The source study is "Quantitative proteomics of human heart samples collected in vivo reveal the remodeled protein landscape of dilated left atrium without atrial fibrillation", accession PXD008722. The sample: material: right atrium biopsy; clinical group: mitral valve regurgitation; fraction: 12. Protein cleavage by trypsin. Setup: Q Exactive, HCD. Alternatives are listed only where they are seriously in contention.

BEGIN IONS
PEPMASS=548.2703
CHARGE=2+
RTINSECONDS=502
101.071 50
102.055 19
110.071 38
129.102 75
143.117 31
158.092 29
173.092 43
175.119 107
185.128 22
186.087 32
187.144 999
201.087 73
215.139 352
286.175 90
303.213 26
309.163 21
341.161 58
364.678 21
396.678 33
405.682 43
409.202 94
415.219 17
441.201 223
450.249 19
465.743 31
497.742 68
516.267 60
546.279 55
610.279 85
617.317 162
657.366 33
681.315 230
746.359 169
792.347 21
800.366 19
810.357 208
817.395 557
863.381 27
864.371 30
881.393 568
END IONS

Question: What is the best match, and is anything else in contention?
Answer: TLAEAC[+57.0215]M[+15.9949]KR (confidence 0.90)

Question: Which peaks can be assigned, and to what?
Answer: 187.144 = a2, 881.393 = y7, 817.395 = y7-64, 215.139 = b2, 681.315 = y5, 441.201 = y7^2, 810.357 = y6, 746.359 = y6-64, 617.317 = y5-64, 175.119 = y1, 409.202 = y7-64^2, 286.175 = b3, 610.279 = y4, 201.087 = int AE, 497.742 = y8^2, 516.267 = prec-64^2, 341.161 = y5^2, 546.279 = y4-64, 405.682 = y6^2, 173.092 = int AE-28, 396.678 = y6-18^2, 465.743 = y8-64^2, 864.371 = y7-17, 158.092 = y1-17, 863.381 = y7-18, 303.213 = y2, 185.128 = int LA, 309.163 = y5-64^2, 792.347 = y6-18, 450.249 = y3, 102.055 = imm E, 415.219 = b4

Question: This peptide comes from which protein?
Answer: Desmocollin-2 (DSC2, Q02487), residues 893 to 901.